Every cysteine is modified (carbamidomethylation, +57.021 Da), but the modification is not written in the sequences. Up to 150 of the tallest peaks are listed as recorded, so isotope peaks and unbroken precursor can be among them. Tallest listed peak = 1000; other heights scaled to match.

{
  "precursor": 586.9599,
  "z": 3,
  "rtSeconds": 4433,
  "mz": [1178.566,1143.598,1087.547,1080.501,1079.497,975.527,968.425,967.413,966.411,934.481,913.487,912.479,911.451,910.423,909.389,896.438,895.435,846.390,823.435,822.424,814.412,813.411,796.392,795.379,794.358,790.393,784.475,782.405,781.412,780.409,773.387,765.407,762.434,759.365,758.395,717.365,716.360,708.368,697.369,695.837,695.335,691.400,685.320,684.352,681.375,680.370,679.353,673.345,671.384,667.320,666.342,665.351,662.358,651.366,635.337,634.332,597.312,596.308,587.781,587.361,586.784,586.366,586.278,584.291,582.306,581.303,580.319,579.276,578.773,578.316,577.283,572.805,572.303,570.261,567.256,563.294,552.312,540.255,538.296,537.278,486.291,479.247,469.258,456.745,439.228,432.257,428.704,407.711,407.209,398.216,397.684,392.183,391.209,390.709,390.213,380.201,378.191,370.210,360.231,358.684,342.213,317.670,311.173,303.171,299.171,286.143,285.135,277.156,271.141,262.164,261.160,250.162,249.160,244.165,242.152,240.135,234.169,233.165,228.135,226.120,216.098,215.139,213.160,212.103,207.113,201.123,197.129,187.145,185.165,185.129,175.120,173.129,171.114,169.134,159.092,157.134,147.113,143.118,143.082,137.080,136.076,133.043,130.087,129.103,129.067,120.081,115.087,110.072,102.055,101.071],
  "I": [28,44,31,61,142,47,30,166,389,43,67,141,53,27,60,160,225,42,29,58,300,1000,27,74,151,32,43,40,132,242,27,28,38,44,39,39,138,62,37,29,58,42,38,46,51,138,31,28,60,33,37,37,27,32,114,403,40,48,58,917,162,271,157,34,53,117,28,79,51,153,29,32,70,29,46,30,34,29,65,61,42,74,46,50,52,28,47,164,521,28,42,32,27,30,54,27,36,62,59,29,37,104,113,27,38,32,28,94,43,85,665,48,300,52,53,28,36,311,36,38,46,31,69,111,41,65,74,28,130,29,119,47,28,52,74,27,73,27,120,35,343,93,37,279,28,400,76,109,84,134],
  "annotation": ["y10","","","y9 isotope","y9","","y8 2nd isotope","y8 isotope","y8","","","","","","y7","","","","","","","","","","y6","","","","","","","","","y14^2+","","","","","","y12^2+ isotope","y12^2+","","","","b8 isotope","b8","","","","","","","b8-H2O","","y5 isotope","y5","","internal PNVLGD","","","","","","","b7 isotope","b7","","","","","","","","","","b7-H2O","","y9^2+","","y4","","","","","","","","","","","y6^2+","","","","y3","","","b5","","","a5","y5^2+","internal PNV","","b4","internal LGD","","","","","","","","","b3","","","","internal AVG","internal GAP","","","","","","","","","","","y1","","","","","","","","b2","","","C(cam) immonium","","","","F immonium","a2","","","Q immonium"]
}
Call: AAVGAPNVLGDCPFSQR
Reliability: 0.99
Elemental formula: C75H119N23O24S | Calculated mass: 1757.8519 Da | Mass error: +3.4 ppm | Matched intensity: 26% | Cleavages seen: 13 of 16
Likely co-fragmented peptide: HFLAQSFNTNEDIAEKLQSPDDERK (5+), giving 147.113 = y1 | 285.135 = b2 | 432.257 = y3 | 469.258 = b4 | 597.312 = b5 | 684.352 = b6 | 1087.547 = y9

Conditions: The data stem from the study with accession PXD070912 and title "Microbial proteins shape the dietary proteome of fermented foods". Recorded for this sample: material: tempeh; extract: SDS lysate, S-Trap tryptic peptides. Peptides were generated by digestion with trypsin. Which instrument and fragmentation? Orbitrap Exploris 480 and HCD.